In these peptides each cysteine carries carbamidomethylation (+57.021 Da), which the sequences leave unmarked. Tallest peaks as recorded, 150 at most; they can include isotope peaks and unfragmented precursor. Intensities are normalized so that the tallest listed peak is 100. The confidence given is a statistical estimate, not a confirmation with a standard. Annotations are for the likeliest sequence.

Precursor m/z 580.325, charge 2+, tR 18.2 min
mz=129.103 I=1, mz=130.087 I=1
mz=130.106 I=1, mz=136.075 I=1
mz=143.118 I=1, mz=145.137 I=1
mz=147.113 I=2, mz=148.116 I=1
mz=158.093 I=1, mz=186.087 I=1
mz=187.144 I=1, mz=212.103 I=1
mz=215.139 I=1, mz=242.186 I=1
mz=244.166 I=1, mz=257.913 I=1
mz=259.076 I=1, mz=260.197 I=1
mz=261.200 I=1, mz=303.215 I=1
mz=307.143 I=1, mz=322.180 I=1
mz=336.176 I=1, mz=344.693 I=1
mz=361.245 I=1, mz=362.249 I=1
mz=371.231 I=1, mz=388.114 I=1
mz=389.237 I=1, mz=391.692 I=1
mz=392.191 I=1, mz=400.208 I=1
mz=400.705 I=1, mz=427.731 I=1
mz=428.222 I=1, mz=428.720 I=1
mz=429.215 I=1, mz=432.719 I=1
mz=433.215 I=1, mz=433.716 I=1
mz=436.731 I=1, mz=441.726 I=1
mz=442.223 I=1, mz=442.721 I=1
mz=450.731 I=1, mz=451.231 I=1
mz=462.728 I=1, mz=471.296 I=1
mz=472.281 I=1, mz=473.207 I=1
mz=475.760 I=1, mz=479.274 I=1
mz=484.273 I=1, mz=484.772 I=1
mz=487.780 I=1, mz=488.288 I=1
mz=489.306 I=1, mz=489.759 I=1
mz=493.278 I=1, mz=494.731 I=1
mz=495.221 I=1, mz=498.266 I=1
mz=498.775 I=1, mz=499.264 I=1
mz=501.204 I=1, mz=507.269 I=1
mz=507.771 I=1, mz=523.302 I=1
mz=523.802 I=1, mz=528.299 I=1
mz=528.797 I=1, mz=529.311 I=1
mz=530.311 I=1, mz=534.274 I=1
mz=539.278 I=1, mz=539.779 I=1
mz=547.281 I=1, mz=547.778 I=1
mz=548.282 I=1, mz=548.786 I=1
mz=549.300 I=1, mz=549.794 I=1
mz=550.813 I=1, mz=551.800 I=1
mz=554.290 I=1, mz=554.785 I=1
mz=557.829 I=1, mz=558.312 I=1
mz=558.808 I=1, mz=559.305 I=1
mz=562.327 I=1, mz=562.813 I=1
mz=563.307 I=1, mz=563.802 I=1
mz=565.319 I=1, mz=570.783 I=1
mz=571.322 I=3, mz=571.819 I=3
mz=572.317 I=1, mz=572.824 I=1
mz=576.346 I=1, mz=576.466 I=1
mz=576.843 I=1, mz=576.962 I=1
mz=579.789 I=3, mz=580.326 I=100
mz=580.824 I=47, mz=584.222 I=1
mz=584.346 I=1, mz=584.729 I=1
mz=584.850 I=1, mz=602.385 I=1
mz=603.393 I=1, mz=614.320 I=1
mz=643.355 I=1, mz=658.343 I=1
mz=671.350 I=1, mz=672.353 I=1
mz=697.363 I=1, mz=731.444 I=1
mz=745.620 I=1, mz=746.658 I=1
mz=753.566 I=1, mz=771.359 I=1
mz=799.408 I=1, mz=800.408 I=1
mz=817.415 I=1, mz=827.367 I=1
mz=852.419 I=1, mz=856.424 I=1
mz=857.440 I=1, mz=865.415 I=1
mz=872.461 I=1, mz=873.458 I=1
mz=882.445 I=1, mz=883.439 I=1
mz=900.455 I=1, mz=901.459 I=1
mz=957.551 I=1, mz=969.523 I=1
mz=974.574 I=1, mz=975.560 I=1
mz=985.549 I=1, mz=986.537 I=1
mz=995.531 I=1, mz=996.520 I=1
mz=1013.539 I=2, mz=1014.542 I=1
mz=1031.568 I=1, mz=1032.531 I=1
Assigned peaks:
129.103  y1-H2O
130.087  y1-NH3
130.106  y1-H2O iso1
147.113  y1
148.116  y1 iso1
158.093  a2
186.087  b2
187.144  int(TL-CO)
215.139  int(TL)
242.186  y2-H2O
260.197  y2
261.200  y2 iso1
336.176  b6++
361.245  y3
362.249  y3 iso1
391.692  b7-NH3++
392.191  b7-NH3++ iso1
400.208  b7++
429.215  b4
441.726  b8-H2O++
442.223  b8-H2O++ iso1
442.721  b8-H2O++ iso2
450.731  b8++
451.231  b8++ iso1
471.296  y4-H2O
472.281  y4-NH3
479.274  y8-NH3++
487.780  y8++
489.306  y4
498.266  b9-H2O++
507.269  b9++
507.771  b9++ iso1
523.302  y9++
523.802  y9++ iso1
571.322  p-H2O++
571.819  p-NH3++
572.317  p-NH3++ iso1
580.326  p++
580.824  p++ iso1
602.385  y5
603.393  y5 iso1
643.355  a6
671.350  b6
672.353  b6 iso1
731.444  y6
799.408  b7
800.408  b7 iso1
872.461  a8
873.458  a8 iso1
882.445  b8-H2O
900.455  b8
901.459  b8 iso1
957.551  y8-NH3
974.574  y8
985.549  a9
995.531  b9-H2O
996.520  b9-NH3
1013.539  b9
1014.542  b9 iso1
Best hit: NASREIQTLK
Probability correct: 0.99
Theoretical neutral mass: 1158.6357 Da
Intensity explained: 93%
Precursor neutral mass: 1158.635 Da
Order not shown by the fragments: S3-R4

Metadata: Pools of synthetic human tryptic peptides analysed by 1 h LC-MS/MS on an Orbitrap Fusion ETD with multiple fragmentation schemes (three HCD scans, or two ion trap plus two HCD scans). Recorded for this sample: run type: standard. Fragmentation: HCD. These are synthetic peptides, not a digest.